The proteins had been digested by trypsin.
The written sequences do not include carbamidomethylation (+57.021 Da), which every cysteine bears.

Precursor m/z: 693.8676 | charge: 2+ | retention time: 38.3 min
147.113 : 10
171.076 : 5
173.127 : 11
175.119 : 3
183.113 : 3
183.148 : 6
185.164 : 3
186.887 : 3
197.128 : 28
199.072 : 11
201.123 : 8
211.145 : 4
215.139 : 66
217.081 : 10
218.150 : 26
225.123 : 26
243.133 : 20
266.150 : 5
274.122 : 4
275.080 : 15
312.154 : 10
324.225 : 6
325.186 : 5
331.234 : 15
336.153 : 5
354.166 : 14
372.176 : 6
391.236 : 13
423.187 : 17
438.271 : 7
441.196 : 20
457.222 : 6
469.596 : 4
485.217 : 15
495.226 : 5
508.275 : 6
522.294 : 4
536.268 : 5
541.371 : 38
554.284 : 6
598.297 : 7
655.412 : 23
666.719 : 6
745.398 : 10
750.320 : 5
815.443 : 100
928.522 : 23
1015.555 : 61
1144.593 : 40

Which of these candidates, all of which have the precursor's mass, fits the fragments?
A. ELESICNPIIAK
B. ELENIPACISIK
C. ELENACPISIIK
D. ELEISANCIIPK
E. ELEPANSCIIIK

Answer: A

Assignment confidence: 99%
Fragment assignments: 147.11 = y1, 183.15 = int. PI-CO, 199.07 = int. ES-H2O, 201.12 = y2-NH3, 211.15 = int. PI, 215.14 = a2, 217.08 = int. ES, 218.15 = y2, 225.12 = b2-H2O, 243.13 = b2, 274.12 = int. IC, 275.08 = int. CN, 324.23 = int. PII, 325.19 = int. NPI, 331.23 = y3, 354.17 = b3-H2O, 372.18 = b3, 438.27 = int. NPII, 441.20 = b4-H2O, 485.22 = int. ICNP, 508.28 = y9++, 541.37 = y5, 554.28 = b5-H2O, 655.41 = y6, 815.44 = y7, 928.52 = y8, 1015.56 = y9, 1144.59 = y10